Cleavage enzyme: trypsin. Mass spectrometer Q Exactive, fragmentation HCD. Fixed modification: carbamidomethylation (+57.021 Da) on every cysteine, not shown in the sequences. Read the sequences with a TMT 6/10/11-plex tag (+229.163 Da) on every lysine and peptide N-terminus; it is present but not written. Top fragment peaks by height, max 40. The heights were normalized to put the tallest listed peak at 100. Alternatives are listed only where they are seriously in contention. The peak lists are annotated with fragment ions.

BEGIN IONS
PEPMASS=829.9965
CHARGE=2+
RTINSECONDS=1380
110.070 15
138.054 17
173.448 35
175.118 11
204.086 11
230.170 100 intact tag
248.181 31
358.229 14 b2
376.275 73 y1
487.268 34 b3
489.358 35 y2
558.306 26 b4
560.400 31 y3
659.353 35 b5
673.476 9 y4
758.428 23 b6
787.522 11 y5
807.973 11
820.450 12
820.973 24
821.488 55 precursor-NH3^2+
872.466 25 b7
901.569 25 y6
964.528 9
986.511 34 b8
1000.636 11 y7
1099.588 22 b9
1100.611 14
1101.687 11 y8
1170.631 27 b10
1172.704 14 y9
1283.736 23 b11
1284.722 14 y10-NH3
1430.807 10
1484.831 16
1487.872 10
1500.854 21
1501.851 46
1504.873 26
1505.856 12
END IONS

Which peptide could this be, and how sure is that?
GAEATVNNLAIK
Estimated probability: 99%
Close rivals: nothing close

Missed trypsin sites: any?
No missed sites.

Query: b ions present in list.
b2, b3, b4, b5, b6, b7, b8, b9, b10 and b11.